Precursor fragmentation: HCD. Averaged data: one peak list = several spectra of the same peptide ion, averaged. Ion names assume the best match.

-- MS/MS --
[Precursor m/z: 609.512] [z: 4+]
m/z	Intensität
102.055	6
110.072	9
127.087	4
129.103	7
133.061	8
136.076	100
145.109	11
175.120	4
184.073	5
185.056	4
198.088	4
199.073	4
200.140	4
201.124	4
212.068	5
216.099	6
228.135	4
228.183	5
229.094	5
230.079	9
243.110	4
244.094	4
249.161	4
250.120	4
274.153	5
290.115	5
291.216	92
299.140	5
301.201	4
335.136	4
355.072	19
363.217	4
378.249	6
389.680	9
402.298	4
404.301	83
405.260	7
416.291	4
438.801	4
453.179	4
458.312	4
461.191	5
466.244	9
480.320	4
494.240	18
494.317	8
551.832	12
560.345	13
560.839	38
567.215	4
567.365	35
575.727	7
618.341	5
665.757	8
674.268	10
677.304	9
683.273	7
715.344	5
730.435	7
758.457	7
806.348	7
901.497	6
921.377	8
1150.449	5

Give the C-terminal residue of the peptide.
That is lysine (K).

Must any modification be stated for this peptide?
Yes. Mods: an iTRAQ 4-plex tag on the N-terminus, phosphorylation on S5 and an iTRAQ 4-plex tag on K18.

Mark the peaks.
136.076 [Imm-Y]; 291.216 [y1]; 404.301 [y2]; 567.365 [y3]; 494.240 [b3]; 145.109 [whole tag]; 230.079 [int(DN)]; 466.244 [a3]; 677.304 [b5-H3PO4]; 921.377 [b7-H3PO4]; 730.435 [y4]; 806.348 [b6-H3PO4]; 102.055 [Imm-E]; 901.497 [y6]; 216.099 [int(NT)]; 1150.449 [b9-H3PO4]; 274.153 [b1]; 243.110 [int(AGN)]; 198.088 [int(NT-H2O)]; 335.136 [int(GYN)]

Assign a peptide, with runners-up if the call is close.
[iTRAQ4plex]-EGYNS[Phospho]EDNDNTAGNYYLK[iTRAQ4plex]
Confidence: 99%

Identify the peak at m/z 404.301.
m/z 404.301, ion y2, the last 2 residues (LK), charge 1+.